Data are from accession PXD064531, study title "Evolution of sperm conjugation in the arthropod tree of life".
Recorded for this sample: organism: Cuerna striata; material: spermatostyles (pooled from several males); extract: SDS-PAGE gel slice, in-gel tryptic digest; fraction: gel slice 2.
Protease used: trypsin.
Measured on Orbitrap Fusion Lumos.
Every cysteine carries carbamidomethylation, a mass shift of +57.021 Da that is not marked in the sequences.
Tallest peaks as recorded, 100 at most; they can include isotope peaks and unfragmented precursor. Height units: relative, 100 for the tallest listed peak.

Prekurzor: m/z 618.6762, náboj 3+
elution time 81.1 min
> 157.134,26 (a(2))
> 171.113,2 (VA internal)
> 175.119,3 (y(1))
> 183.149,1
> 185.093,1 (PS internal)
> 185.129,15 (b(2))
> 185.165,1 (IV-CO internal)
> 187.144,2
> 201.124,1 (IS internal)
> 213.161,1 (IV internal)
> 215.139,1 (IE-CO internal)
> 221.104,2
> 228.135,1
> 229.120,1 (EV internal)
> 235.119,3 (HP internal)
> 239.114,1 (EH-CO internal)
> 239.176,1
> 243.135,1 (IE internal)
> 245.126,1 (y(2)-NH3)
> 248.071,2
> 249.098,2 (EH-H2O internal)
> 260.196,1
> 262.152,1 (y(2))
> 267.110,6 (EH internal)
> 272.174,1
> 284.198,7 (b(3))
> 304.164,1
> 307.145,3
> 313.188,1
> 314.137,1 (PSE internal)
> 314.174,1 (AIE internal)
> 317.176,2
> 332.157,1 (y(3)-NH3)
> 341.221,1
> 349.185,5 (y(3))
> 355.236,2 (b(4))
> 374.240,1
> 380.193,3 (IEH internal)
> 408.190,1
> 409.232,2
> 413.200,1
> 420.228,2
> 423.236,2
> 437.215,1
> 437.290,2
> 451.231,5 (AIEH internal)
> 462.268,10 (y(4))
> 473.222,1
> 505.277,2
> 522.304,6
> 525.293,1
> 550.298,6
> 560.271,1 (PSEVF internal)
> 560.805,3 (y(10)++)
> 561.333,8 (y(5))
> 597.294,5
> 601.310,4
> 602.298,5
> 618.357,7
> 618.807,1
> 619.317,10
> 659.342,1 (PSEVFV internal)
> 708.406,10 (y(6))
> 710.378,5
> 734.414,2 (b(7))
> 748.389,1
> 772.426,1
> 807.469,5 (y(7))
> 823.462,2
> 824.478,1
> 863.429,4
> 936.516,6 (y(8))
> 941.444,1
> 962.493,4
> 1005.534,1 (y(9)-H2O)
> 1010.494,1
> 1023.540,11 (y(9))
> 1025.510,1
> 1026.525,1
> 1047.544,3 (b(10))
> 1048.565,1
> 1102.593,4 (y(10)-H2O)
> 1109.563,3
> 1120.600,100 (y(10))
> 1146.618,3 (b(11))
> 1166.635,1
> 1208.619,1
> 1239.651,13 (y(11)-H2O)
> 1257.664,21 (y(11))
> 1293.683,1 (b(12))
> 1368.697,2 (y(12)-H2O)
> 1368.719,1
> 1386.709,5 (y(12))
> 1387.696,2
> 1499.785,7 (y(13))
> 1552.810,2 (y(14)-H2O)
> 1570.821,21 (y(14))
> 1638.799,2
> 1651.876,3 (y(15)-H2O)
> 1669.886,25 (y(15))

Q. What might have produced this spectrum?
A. AIVAIEHPSEVFVISSR, very strong

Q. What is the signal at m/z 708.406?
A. m/z 708.406 is assigned as y(6), that is, the last 6 residues (FVISSR), charge 1+.

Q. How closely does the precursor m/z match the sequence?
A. Using the theoretical m/z of 618.6755, one obtains an error of +1.1 ppm.

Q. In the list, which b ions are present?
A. b2, b3, b4, b7, b10, b11 and b12.